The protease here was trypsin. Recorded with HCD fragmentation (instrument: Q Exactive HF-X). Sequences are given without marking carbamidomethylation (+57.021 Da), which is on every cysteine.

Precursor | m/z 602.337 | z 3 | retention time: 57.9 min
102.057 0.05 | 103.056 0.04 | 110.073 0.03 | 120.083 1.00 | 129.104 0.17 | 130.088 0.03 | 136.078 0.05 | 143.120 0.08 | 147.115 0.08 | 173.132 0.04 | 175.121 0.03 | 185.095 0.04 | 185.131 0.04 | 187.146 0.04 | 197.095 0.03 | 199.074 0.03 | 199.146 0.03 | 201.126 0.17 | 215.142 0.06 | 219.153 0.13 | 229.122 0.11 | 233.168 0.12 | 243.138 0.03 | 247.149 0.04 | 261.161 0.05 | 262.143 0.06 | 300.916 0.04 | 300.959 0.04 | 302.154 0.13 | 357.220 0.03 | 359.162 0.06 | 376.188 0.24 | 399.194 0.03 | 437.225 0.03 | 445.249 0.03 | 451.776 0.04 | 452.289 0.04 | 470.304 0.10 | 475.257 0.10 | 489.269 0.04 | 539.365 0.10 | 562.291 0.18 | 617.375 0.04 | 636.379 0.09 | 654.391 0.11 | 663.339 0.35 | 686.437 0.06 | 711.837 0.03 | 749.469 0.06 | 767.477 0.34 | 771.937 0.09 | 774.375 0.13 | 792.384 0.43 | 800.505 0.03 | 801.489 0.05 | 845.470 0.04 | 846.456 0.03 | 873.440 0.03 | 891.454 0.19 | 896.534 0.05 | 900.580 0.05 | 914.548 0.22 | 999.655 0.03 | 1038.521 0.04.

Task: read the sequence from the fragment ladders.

The precursor is at m/z 602.337, its charge is 3+, and its neutral mass is 1803.989 Da.

In the y series, reading runs from the C-terminus and begins at water plus a proton (19.018):
y1 147.115: +128.097 = K
y2 262.143: +115.028 = D
y3 376.188: +114.045 = N
y4 475.257: +99.069 = V
y5 562.291: +87.034 = S
y6 663.339: +101.048 = T
y7 792.384: +129.045 = E
y8 891.454: +99.070 = V
y9 1038.521: +147.067 = F
Step from the last y ion to MH+: 766.48 = a gap (residues unknown)

b series (read from the N-terminus; start 1.007, a proton):
b2 229.122: +228.115 = possibly D + L/I, or E + V
b3 357.220: +128.098 = K
b4 470.304: +113.084 = L/I
b6 654.391: +184.087 = possibly P + S
b7 767.477: +113.086 = L/I
b8 914.548: +147.071 = F

Partial sequence: <gap 228.115>KL<gap 184.087>LFVETSVNDK. Read L as L or I.

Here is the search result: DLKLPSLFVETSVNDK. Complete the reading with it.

The gap of 228.115 is DL, calculated 228.111.
The gap of 184.087 is PS, calculated 184.085.
Whole peptide: calculated 1803.962 Da, measured 1803.989.

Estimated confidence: near certain
Peak identities: 120.083 [immonium F], 792.384 [y7], 663.339 [y6], 767.477 [b7], 376.188 [y3], 914.548 [b8], 891.454 [y8], 562.291 [y5], 129.104 [y1-H2O], 201.126 [a2], 774.375 [y7-H2O], 219.153 [internal-FV-CO], 233.168 [internal-LF-CO], 654.391 [b6], 229.122 [b2], 470.304 [b4], 475.257 [y4], 636.379 [b6-H2O], 147.115 [y1], 359.162 [y3-NH3], 262.143 [y2], 749.469 [b7-H2O], 261.161 [internal-LF], 896.534 [b8-H2O], 102.057 [immonium E], 247.149 [internal-FV], 452.289 [b4-H2O], 1038.521 [y9], 185.095 [internal-PS], 357.220 [b3], 130.088 [y1-NH3], 445.249 [internal-PSLF], 873.440 [y8-H2O], 437.225 [y8-H2O(2+)]